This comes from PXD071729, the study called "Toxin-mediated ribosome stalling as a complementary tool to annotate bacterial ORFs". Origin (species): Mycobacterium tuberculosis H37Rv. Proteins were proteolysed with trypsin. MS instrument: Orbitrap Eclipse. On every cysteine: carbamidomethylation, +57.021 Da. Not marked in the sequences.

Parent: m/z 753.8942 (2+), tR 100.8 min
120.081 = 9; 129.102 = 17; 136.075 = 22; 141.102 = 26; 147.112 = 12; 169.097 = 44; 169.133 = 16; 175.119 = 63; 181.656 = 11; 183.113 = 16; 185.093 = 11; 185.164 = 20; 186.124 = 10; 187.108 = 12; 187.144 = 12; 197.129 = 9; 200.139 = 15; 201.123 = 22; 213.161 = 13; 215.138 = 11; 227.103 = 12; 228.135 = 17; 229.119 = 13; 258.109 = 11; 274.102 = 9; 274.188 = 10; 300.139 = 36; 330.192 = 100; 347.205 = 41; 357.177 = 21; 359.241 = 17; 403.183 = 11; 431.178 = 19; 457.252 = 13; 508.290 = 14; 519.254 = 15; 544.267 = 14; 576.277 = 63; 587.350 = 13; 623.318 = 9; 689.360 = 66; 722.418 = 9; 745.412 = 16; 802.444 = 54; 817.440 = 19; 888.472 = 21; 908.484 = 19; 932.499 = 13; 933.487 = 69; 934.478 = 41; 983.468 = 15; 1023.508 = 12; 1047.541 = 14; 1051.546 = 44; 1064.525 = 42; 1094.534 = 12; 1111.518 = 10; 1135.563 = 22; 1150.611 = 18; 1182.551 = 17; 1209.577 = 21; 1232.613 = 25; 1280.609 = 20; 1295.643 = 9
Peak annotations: imm(Y) 136.075 | y1 175.119 | a2 201.123 | b2 229.119 | b3 357.177 | y3 359.241 | y5 587.350 | y7 817.440 | y8 888.472 | y9 1051.546 | y10 1150.611
Top hit: VEQVYATELDALR
Confidence in the match: almost certain
Precursor mass error: +0.8 ppm | Share of listed intensity explained: 19% | Bonds covered: 8 of 12 | Neutral mass: 1505.774 Da
Looks chimeric with: SGEPAMMLIGGDATR, charge 2, m/z 753.36; its peaks: b3 274.102 | y3 347.205 | y5 519.254 | y6 576.277 | y7 689.360 | y8 802.444 | y9 933.487 | y10 1064.525 | y11 1135.563 | y12 1232.613